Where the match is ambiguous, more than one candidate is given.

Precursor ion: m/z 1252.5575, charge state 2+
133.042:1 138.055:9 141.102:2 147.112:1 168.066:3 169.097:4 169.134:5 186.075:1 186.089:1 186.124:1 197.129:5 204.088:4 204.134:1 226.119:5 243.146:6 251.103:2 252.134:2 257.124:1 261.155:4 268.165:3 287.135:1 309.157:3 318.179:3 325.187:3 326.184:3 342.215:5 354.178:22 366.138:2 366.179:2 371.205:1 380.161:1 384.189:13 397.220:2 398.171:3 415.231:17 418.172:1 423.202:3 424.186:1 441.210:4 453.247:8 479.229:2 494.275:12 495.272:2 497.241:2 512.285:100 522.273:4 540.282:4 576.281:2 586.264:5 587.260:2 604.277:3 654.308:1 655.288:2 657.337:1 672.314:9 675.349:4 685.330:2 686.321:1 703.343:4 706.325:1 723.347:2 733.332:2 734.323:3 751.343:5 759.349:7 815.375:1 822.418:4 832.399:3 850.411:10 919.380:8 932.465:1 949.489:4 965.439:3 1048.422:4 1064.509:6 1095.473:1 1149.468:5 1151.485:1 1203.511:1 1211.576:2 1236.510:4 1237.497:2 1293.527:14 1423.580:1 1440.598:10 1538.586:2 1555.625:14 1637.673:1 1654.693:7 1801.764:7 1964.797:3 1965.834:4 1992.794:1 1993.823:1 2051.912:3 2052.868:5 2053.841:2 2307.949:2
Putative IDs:
- VPAGQSYFVDFGSTEC[Carbamidomethyl]SC[Carbamidomethyl]PPGGGK (prob. 99%)
Mods: carbamidomethylation on C16 and carbamidomethylation on C18 | Monoisotopic mass: 2503.0784 Da | Matched intensity: 76% | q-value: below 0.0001 | Neutral mass: 2503.100 Da | Order taken from the database: V1-P2
Peaks accounted for: y1 (147.112) | y2 (204.134) | y3 (261.155) | y4 (318.179) | y5 (415.231) | y6 (512.285) | y7 (672.314) | y8 (759.349) | y9 (919.380) | y10 (1048.422) | y11 (1149.468) | y12 (1236.510) | y13 (1293.527) | y14 (1440.598) | y15 (1555.625) | y16 (1654.693) | y17 (1801.764) | y18 (1964.797) | y22 (2307.949) | b2 (197.129) | b3 (268.165) | b4 (325.187) | b5 (453.247) | b6 (540.282) | b7 (703.343) | b8 (850.411) | b9 (949.489) | b10 (1064.509) | b11 (1211.576) | b18 (1992.794) | y2-H2O (186.124) | y3-H2O (243.146) | y7-NH3 (655.288) | y14-NH3 (1423.580) | y15-NH3 (1538.586) | y16-NH3 (1637.673) | b6-H2O (522.273) | b7-H2O (685.330) | b7-NH3 (686.321) | b8-H2O (832.399) | b9-NH3 (932.465) | a2 (169.134) | a7 (675.349) | a8 (822.418) | internal-PA-CO (141.102) | internal-PA (169.097) | internal-GQ (186.089) | internal-PAG (226.119) | internal-SY (251.103) | internal-PPG (252.134) | internal-AGQ (257.124) | internal-PPGG (309.157) | internal-PAGQ (354.178) | internal-PPGGG (366.179) | internal-SYF-H2O (380.161) | internal-SYF (398.171) | internal-PAGQS (441.210) | internal-SYFV (497.241) | internal-PAGQSY (604.277) | imm C(cam) (133.042)

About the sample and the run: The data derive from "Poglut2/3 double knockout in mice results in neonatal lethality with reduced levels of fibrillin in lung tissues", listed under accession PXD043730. Species: Mus musculus. The enzyme used for digestion was trypsin. The measurements used Q Exactive as the mass spectrometer and HCD for fragmentation.